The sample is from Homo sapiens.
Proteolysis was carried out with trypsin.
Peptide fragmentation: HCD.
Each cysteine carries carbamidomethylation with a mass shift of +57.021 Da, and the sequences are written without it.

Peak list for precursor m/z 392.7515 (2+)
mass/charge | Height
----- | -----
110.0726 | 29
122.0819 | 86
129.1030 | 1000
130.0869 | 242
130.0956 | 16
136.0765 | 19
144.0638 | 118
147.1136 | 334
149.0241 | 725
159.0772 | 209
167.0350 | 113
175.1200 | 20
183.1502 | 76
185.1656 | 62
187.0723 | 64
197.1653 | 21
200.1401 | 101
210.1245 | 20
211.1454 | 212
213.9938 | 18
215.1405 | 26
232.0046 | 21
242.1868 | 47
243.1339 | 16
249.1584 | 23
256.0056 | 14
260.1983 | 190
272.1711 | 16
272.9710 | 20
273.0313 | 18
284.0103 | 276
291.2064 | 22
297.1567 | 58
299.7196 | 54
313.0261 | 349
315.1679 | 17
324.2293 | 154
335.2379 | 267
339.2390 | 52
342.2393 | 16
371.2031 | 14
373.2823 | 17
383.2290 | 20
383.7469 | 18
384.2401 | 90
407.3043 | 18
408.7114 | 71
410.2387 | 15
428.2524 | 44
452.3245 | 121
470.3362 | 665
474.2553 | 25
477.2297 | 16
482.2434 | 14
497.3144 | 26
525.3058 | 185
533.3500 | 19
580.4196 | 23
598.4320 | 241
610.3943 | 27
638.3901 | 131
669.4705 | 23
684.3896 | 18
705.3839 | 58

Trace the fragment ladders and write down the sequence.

The neutral mass calculated from the precursor m/z 392.7515 and charge 2+ is 783.488 Da.

y-ion ladder, read starting at the C-terminus, from H2O plus a proton (19.018):
y1 147.1136: +128.0958 = K
y2 260.1983: +113.0847 = L/I
y3 373.2823: +113.0840 = L/I
y4 470.3362: +97.0539 = P
y5 598.4320: +128.0958 = K
y6 669.4705: +71.0385 = A
Last y -> MH+ (whole peptide): 115.03 = D

Series: b; read from: N-terminus; start: a proton (1.007):
b? 187.0723: +186.0650 = a gap, perhaps W, or A + D, or E + G
b? 315.1679: +128.0956 = K
b? 525.3058: +210.1379 = a gap, perhaps L/I + P
b? 638.3901: +113.0843 = L/I
From the final b ion to the full peptide (MH+, water subtracted): 128.10 = K

With a calculated mass of 783.485 Da, DAKPLLK is the matched peptide. The mass differences alone cannot distinguish L from I.

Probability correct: 0.99
Peaks accounted for:
y1-H2O	129.1030
y1-NH3	130.0869
y1	147.1136
a2	159.0772
int(PL-CO)	183.1502
b2	187.0723
int(AK)	200.1401
int(PL)	211.1454
y2-H2O	242.1868
y2	260.1983
y5-NH3^2	291.2064
b3-H2O	297.1567
y5^2	299.7196
b3	315.1679
int(PLL)	324.2293
y6^2	335.2379
int(KPL)	339.2390
y3	373.2823
precursor-H2O^2	383.7469
precursor-NH3^2	384.2401
y4-H2O	452.3245
y4	470.3362
a5	497.3144
b5	525.3058
y5	598.4320
a6	610.3943
b6	638.3901
y6	669.4705